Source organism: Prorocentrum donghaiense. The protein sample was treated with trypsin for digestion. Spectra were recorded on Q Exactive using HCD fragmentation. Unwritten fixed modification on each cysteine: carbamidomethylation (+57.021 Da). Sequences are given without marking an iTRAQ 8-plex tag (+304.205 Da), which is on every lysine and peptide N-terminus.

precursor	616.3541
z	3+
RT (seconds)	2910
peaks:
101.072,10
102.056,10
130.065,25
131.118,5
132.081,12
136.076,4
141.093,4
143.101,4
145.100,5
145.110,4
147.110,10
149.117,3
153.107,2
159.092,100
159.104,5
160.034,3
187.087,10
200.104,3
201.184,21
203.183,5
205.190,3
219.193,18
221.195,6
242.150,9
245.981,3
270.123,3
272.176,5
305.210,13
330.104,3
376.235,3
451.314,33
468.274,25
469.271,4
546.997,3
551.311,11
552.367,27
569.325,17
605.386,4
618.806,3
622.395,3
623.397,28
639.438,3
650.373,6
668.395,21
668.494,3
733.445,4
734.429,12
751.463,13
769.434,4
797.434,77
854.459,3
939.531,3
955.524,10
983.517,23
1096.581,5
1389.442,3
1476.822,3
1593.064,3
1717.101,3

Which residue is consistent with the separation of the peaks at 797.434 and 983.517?
A gap of 186.083 fits tryptophan (W), residue mass 186.079.

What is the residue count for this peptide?
Its length is 10 residues.

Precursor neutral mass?
1846.040 Da = 3 × (m/z − 1.00728).

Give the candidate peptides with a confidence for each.
- YTVEWLQATK 0.99

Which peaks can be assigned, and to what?
| m/z | ion |
|---|---|
| 101.07 | imm Q |
| 102.06 | imm E |
| 136.08 | imm Y |
| 159.09 | imm W |
| 200.10 | QA internal |
| 242.15 | LQ internal |
| 305.21 | tag ion |
| 376.24 | y(4)++ |
| 451.31 | y(1) |
| 468.27 | b(1) |
| 551.31 | b(2)-H2O |
| 552.37 | y(2) |
| 569.33 | b(2) |
| 605.39 | y(3)-H2O |
| 623.40 | y(3) |
| 650.37 | b(3)-H2O |
| 668.40 | b(3) |
| 733.45 | y(4)-H2O |
| 734.43 | y(4)-NH3 |
| 751.46 | y(4) |
| 797.43 | b(4) |
| 955.52 | a(5) |
| 983.52 | b(5) |

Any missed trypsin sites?
There are none.

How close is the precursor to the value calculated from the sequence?
-2.5 ppm, based on a calculated m/z of 616.3556.

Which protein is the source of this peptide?
Protein S-acyltransferase (PCOR1329_LOCUS23884, A0ABN9S0Q3, Prorocentrum cordatum), residues 228 to 237 (other genes whose proteins hold it: 1).

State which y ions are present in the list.
y1, y2, y3 and y4.